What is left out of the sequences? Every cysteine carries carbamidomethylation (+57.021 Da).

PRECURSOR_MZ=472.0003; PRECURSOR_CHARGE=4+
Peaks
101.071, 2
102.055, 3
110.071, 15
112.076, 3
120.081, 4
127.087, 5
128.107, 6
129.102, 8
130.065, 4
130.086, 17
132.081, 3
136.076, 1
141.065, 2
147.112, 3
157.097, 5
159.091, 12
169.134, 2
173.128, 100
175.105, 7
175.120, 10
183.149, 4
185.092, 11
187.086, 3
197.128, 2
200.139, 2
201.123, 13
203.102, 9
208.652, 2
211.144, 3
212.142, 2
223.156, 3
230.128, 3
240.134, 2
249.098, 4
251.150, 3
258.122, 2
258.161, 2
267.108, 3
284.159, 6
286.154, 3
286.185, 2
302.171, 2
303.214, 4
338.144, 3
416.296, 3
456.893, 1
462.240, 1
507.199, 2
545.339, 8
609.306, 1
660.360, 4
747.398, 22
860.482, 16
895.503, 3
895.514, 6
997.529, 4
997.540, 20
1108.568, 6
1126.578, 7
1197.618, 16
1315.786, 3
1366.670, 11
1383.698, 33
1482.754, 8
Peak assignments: no ion series assigned
ID: no reliable match
Neutral mass: 1883.972 Da

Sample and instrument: The origin of the sample is Saccharomycopsis capsularis. Recorded for this sample: strain: CBS5638; material: cells; time: 3 days (vegetative growth); medium: YPD agar. Digested with trypsin. Acquired on Q Exactive. Note that fragments of known charge are reported as if singly charged.